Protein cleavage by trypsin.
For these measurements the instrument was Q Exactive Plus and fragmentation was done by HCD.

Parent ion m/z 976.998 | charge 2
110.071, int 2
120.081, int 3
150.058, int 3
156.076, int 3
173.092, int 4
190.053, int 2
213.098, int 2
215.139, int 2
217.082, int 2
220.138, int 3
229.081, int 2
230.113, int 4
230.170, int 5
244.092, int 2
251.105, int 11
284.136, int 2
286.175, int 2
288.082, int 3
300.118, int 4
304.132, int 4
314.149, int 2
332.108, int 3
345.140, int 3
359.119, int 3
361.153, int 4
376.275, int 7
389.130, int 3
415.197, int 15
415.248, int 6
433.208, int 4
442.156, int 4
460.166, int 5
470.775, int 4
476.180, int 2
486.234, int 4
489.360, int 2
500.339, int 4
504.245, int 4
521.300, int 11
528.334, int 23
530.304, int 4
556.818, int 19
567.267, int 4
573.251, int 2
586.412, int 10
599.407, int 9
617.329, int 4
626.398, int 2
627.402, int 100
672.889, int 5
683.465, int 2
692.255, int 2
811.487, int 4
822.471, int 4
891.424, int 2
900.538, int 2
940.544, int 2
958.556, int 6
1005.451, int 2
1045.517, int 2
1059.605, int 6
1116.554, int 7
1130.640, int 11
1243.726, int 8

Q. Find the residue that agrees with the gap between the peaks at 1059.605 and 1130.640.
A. A residue mass of 71.037, that of alanine (A), matches the observed gap of 71.035.

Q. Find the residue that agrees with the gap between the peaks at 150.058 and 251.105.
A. Subtraction gives 101.047, which matches the residue mass of threonine (T) (101.048).

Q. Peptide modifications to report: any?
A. The answer is yes: a TMT 6/10/11-plex tag on the N-terminus.

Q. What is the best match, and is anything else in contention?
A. (tmt)-GQLVPSFTALTDDGATM [0.99]

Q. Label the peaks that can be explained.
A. 120.08 = F immonium, 150.06 = y_1, 173.09 = int. TA, 215.14 = int. LT, 217.08 = int. TD, 230.11 = int. GAT, 230.17 = cleaved tag, 244.09 = int. DGA, 251.11 = y_2, 286.18 = int. TAL, 288.08 = int. DDG, 304.13 = y_3-18, 332.11 = int. TDD, 345.14 = int. DGAT, 359.12 = int. DDGA, 361.15 = y_4-18, 389.13 = int. TDDG, 415.25 = b_2, 433.21 = int. PSFT, 476.18 = y_5-18, 500.34 = a_3, 504.25 = int. PSFTA, 528.33 = b_3, 599.41 = a_4, 617.33 = int. PSFTAL, 627.40 = b_4, 692.26 = y_7-18, 811.49 = b_6, 940.54 = b_7-18, 958.56 = b_7, 1059.61 = b_8, 1130.64 = b_9, 1243.73 = b_10

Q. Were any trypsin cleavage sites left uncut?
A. Zero missed sites.

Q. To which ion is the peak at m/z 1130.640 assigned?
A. m/z 1130.640: b_9, the first 9 residues (GQLVPSFTA), charge 1+.

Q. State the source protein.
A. Formate dehydrogenase-N subunit alpha (fdnG, A0ABX6NIA5), residues 701 to 717.

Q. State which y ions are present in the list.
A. y1 and y2.